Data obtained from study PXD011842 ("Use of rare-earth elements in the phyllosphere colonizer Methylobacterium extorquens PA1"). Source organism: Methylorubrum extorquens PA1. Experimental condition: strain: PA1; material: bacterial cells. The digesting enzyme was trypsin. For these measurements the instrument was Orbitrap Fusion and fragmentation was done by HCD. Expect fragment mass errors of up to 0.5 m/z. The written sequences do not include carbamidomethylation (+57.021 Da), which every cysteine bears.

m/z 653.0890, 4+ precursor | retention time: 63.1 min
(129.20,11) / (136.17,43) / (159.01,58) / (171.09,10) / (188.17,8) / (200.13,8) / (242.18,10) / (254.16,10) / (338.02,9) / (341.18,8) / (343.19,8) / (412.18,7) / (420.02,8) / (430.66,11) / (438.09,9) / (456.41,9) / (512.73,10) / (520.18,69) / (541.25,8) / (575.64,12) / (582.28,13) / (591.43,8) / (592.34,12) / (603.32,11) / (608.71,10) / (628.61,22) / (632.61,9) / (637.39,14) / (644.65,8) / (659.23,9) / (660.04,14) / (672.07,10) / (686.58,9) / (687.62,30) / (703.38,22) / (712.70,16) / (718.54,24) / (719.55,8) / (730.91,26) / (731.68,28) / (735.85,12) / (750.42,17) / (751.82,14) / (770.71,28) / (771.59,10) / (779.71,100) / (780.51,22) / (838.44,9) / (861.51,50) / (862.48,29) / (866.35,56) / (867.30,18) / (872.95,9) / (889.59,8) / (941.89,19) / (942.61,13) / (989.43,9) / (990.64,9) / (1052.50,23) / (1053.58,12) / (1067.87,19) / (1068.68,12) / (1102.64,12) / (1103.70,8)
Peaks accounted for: 136.17 = imm(Y), 159.01 = imm(W), 341.18 = b3-H2O, 520.18 = y14+++, 575.64 = b9++, 582.28 = y15+++, 659.23 = y11++, 687.62 = y12++, 703.38 = b6, 730.91 = y13++, 779.71 = y14++, 838.44 = a7, 861.51 = y7, 862.48 = y7 isotope, 866.35 = b7, 867.30 = b7 isotope, 872.95 = y15++, 989.43 = y8 or y17++, 1052.50 = b8, 1053.58 = b8 isotope, 1102.64 = y9, 1103.70 = y9 isotope
Possible sequences: {"SRDCLAYWPSGTIIKPQYAVQR": "99%"}
Formula: C117H181N33O33S; Monoisotopic mass: 2608.3220 Da; Error: +1.9 ppm; Share of listed intensity explained: 54%; Bond coverage: 8 of 21; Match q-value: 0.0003; Observed mass: 2608.327 Da